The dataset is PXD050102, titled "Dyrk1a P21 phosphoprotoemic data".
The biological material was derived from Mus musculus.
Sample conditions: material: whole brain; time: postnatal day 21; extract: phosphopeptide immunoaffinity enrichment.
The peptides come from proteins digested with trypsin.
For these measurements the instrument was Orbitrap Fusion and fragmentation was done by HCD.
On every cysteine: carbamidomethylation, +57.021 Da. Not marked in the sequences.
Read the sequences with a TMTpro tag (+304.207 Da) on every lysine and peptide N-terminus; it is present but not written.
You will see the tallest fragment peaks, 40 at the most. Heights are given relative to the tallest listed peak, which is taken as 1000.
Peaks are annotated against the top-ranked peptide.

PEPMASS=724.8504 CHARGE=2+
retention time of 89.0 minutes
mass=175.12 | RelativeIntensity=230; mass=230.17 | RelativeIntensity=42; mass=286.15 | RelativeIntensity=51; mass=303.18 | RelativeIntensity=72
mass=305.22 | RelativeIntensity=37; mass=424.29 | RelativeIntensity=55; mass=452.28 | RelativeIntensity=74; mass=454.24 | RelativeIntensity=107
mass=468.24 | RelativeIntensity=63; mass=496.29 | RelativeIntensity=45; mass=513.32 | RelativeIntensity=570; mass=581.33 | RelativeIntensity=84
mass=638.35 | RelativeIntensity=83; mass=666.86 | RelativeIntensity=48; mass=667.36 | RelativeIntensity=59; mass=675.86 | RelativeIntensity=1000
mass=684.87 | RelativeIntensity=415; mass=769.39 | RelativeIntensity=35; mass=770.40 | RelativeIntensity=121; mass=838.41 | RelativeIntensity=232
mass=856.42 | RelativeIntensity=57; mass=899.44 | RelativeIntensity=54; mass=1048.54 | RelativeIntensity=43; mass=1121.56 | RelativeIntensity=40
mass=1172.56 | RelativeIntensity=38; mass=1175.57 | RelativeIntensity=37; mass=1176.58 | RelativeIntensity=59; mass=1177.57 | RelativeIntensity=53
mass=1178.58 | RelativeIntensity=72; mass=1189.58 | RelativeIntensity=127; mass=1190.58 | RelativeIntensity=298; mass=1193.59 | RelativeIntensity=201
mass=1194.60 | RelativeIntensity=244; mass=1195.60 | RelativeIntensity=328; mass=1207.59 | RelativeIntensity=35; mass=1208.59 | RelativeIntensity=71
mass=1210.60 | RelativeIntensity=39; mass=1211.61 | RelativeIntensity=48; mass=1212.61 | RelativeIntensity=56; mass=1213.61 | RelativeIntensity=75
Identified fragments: 175.12 y1 +R | 303.18 y2 +Q | 513.32 y4 +PL | 452.28 b1 +F | 581.33 b2 +E | 638.35 b3 +G | 769.39 b4 +M | 286.15 y2-NH3 | 496.29 y4-NH3 | 770.40 y7-H3PO4 | 899.44 y8-H3PO4 | 838.41 b5-H3PO4 | 1048.54 b7-H3PO4 | 424.29 a1 | 675.86 p-H3PO4²⁺ | 305.22 whole tag
Rank 1: FEGMS(+79.97)PLQR - very high, 99%
PTMs: phosphorylation on S5; Formula: C54[13C]7H99N14[15N]2O20PS; Precursor mass error: +0.5 ppm; Matched intensity: 52%; Protein's organism: Mus musculus; Precursor neutral mass: 1447.686 Da